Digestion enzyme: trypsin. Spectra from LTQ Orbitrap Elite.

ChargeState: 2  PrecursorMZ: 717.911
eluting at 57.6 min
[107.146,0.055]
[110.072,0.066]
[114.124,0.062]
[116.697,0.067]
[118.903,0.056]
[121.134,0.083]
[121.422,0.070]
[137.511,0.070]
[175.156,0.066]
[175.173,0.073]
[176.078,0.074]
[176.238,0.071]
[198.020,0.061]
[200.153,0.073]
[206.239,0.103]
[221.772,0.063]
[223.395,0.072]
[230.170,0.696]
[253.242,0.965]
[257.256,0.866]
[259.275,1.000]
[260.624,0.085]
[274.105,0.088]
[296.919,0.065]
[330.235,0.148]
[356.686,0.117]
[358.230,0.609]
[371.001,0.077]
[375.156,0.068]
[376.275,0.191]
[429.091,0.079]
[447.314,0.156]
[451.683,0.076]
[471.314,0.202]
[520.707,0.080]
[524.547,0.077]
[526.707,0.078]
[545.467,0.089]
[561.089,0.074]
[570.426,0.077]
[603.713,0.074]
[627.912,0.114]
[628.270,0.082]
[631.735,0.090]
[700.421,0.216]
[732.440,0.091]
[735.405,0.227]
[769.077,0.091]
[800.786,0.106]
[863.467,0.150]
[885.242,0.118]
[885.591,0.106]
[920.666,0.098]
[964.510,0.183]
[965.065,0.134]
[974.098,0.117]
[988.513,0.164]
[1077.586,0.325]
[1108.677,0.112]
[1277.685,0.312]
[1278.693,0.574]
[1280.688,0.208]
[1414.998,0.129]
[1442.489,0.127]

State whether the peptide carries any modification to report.
Yes, record a TMT 6/10/11-plex tag on the N-terminus, carbamidomethylation on C5 and a TMT 6/10/11-plex tag on K8.

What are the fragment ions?
376.28: y1 | 447.31: y2 | 735.41: y4 | 863.47: y5 | 964.51: y6 | 1077.59: y7 | 358.23: b1 | 471.31: b2 | 700.42: b4 | 988.51: b6 | 330.24: a1 | 230.17: cleaved tag

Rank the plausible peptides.
(tmt)-QLTQC(cam)QAK(tmt)
Assignment confidence: 0.99

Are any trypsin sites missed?
Zero missed sites.

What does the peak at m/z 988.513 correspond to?
At m/z 988.513 the ion is b6, which denotes the first 6 residues (QLTQCQ), charge 1+.